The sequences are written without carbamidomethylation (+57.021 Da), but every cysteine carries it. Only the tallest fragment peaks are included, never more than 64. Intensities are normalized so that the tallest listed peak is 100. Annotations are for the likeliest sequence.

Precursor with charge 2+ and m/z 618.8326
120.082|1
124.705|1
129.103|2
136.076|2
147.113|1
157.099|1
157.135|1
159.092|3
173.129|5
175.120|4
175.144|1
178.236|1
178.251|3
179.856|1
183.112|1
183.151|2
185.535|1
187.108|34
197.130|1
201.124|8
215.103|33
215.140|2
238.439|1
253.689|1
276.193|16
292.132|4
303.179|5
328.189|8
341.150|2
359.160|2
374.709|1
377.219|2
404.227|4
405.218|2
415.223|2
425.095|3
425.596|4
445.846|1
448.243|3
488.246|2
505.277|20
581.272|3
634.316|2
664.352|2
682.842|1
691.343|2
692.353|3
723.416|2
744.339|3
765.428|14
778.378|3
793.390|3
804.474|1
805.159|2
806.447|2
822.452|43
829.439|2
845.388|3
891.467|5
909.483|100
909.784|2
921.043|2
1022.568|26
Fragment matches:
- y1 +R, 175.120
- y3 +QT, 404.227
- y4 +T, 505.277
- y6 +FI, 765.428
- y7 +G, 822.452
- y8 +S, 909.483
- y9 +I, 1022.568
- b2 +DV, 215.103
- b3 +I, 328.189
- b4 +S, 415.223
- y4-NH3, 488.246
- y6-NH3 2+, 374.709
- y8-H2O, 891.467
- a2, 187.108
- internal IS-CO, 173.129
- internal IS-H2O, 183.112
- internal IT-H2O, 197.130
- internal IS, 201.124
- internal IT, 215.140
- internal SGF, 292.132
- internal ISGF, 405.218
- immonium F, 120.082
Putative peptide: DVISGFITQTR (firm)
Mods: none | Elemental formula: C54H89N15O18 | Error: -0.3 ppm | From protein: Uridine 5'-monophosphate synthase (umps-1, G5EDZ2) | Location: 411-421 | Taxon: Caenorhabditis elegans | Observed mass: 1235.651 Da | Order not shown by the fragments: D1-V2, F6-I7, Q9-T10

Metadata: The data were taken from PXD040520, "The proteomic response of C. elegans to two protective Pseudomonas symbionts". Material from Caenorhabditis elegans was analysed. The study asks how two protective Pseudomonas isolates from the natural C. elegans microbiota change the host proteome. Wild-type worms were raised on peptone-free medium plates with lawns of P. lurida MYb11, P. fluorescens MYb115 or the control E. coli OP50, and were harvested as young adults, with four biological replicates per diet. Sample conditions: material: whole body; genotype: wild type; treatment: Pseudomonas lurida MYb11; time: 12 h post L4 (young adult); medium: peptone-free medium plates. Protease: trypsin. Fragmentation: HCD; instrument: Orbitrap Fusion Lumos.